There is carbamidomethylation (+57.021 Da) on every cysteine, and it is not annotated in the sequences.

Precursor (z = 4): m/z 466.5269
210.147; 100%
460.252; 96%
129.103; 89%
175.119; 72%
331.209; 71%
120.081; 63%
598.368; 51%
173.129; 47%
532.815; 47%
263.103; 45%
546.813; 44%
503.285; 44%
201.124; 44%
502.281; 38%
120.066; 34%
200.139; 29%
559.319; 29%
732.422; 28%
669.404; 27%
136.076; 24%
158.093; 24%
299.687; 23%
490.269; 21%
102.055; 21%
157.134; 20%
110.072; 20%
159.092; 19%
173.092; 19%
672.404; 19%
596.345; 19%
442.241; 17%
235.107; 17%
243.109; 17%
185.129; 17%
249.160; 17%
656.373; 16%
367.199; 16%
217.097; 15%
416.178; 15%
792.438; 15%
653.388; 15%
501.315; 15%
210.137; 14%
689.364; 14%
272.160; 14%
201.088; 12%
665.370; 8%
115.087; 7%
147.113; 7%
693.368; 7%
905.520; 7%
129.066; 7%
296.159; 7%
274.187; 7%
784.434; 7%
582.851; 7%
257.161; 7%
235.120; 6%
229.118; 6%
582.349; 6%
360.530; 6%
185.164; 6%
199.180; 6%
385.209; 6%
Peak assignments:
y1+ +R: 175.119
y2+ +V: 274.187
y3+ +G: 331.209
y4+ +E: 460.252
y5+ +V: 559.319
y6+ +L: 672.404
y13++: 732.422
b2+ +SL: 201.124
b3+ +A: 272.160
b5++ +KP: 249.160
b9++: 490.269
b10++ +I: 546.813
b11++ +V: 596.345
y1-NH3+: 158.093
y2-NH3+: 257.161
y4-H2O+: 442.241
a2+: 173.129
int. VEGV: 385.209
int. PDRPNI: 693.368
Imm-E: 102.055
Top hit: SLAKPDRPNIVLVEGVR
Match probability: 99%
Modified residues: none; Monoisotopic mass: 1862.0738 Da; Error: +2.5 ppm; Explained intensity: 38%; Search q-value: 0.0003

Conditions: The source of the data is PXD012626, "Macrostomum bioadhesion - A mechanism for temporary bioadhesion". The biological material was derived from Macrostomum lignano. Sample conditions: strain: DV1; material: tail tissue; extract: deglycosylated. Cleaved with trypsin. The peptide ions were fragmented by HCD; the mass spectrometer was Q Exactive.